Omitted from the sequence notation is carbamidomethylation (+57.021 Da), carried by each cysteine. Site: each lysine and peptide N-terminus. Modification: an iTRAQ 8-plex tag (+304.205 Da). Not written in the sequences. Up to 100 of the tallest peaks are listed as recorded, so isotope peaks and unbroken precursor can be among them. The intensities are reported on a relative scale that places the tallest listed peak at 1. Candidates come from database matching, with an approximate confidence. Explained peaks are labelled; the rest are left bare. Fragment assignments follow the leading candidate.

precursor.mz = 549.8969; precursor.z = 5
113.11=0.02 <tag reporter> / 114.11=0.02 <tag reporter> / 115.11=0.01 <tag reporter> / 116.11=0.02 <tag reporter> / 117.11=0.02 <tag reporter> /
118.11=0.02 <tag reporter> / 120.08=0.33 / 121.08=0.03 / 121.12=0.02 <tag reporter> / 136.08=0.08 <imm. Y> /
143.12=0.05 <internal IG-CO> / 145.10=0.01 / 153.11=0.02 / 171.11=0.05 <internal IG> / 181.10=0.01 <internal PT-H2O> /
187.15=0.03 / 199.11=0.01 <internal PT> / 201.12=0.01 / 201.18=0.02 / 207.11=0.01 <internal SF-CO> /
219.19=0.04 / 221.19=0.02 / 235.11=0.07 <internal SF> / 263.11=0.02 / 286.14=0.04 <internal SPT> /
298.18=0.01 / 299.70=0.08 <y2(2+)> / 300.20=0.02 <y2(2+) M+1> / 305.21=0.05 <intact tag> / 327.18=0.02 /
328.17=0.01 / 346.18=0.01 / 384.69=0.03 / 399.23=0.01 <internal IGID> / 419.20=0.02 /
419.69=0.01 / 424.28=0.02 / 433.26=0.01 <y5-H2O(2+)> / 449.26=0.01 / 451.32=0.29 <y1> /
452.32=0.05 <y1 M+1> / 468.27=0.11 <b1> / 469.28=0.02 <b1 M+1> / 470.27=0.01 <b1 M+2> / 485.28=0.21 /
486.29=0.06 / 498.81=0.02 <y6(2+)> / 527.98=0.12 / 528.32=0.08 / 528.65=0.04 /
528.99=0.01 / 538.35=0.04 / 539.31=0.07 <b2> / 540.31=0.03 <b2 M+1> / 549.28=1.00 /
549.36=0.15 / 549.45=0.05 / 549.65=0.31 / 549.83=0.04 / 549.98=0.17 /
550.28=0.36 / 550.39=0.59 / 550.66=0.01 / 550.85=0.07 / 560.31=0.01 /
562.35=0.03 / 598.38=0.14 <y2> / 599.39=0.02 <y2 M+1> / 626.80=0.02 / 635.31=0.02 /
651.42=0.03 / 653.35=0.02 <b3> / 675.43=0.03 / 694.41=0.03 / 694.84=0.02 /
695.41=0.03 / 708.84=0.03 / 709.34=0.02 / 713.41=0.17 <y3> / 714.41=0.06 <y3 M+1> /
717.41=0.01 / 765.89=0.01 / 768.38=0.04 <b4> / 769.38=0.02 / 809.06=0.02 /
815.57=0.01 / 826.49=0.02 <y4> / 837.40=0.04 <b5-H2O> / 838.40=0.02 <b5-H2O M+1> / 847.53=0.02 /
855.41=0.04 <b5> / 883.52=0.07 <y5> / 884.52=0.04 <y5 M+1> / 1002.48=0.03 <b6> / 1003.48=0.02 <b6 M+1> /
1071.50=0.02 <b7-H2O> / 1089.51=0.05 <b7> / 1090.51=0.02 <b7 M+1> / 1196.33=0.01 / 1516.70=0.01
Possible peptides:
1. YANDSFSPTFITTIGIDFK (prob. 99%)
Elemental formula: C114[13C]14H193N27[15N]2O37; Calculated monoisotopic mass: 2744.4523 Da; Share of listed intensity explained: 32%; Bond coverage: 13 of 18; From protein: Ras-related protein Rab-1 (PTTT1_LOCUS31485, A0A8J9SAD2); Taxon: Phaeodactylum tricornutum; Neutral mass: 2744.448 Da; Order not fixed by the main ion series: P8-T13

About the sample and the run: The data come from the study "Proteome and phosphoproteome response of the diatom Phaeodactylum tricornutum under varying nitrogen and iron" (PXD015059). The biological material was derived from Phaeodactylum tricornutum. Conditions of this sample: material: cells. The digestion used trypsin. Spectra were acquired on LTQ Orbitrap Velos.